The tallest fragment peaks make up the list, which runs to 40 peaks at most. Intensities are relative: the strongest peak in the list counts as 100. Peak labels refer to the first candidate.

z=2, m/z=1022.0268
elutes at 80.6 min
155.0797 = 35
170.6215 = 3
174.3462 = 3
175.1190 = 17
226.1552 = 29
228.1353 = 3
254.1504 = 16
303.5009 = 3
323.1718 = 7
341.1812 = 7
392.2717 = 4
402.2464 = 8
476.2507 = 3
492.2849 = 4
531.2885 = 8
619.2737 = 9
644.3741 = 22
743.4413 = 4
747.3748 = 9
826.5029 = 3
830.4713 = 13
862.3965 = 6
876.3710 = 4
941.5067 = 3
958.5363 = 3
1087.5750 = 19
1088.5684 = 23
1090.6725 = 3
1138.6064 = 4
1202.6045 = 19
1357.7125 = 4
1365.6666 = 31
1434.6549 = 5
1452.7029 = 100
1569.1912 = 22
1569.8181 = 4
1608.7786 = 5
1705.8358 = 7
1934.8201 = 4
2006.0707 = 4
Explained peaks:
- 175.1190: y1
- 228.1353: internal-NI
- 254.1504: internal-PGV
- 341.1812: internal-PGVS
- 402.2464: y3
- 492.2849: b5
- 531.2885: y4
- 619.2737: internal-PGVSYD
- 644.3741: y5
- 743.4413: y6
- 830.4713: y7
- 941.5067: y8-NH3
- 958.5363: y8
- 1087.5750: y9
- 1202.6045: y10
- 1365.6666: y11
- 1452.7029: y12
- 1608.7786: y14
- 1705.8358: y15
Match: (-17.03)-QIIPGVSYDEQSVLENIR [0.99]
Modified residues: cyclisation to pyroglutamate on the N-terminus | Matched intensity: 62% | Bonds covered: 14 of 17 | Taxon: Schistosoma mansoni | Neutral mass: 2042.039 Da

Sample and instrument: The sample analysed here came from Schistosoma mansoni. Sample details: material: esophageal fragment; time: adult, 45 days after mouse infection. Enzymatic digestion was performed using trypsin.